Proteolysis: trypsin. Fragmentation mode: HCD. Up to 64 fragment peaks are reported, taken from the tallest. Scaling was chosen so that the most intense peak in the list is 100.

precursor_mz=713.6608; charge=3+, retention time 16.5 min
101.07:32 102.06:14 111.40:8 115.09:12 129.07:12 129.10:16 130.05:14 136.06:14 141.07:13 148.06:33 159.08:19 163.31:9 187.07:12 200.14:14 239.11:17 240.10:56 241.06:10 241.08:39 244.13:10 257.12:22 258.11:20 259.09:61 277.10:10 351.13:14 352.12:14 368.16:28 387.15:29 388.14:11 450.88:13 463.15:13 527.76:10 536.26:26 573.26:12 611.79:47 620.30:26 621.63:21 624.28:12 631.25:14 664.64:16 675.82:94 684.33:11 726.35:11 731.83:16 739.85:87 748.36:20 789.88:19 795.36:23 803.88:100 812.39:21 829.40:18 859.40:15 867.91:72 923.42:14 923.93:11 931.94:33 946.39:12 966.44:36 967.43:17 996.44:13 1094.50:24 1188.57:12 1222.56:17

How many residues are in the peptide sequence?
It contains 17 residues.

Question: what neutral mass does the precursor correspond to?
Using (m/z − 1.00728) × 3, the mass is 2137.961 Da.

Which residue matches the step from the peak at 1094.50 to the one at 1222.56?
For a gap of 128.06, the match is glutamine (Q), with residue mass 128.06.

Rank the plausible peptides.
- RAAC[+57.0215]EQLHQQQQQQQEE (confidence 99%)

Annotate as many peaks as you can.
b13++ = 803.88 | b11++ = 675.82 | b12++ = 739.85 | b14++ = 867.91 | y2-H2O+ = 259.09 | internal EQ-H2O = 240.10 | b10++ = 611.79 | b8+ = 966.44 | y1+ = 148.06 | b15++ = 931.94 | imm(Q) = 101.07 | y3-H2O+ = 387.15 | b9+ = 1094.50 | b13-NH3++ = 795.36 | internal QQ = 257.12 | internal EQ = 258.11 | b7+ = 829.40 | b10+ = 1222.56 | b14-NH3++ = 859.40 | b15-NH3++ = 923.42 | imm(E) = 102.06 | y1-H2O+ = 130.05 | b16++ = 996.44 | y3-NH3+ = 388.14 | y2+ = 277.10

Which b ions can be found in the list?
b7, b8, b9, b10, b11, b12, b13, b14, b15 and b16.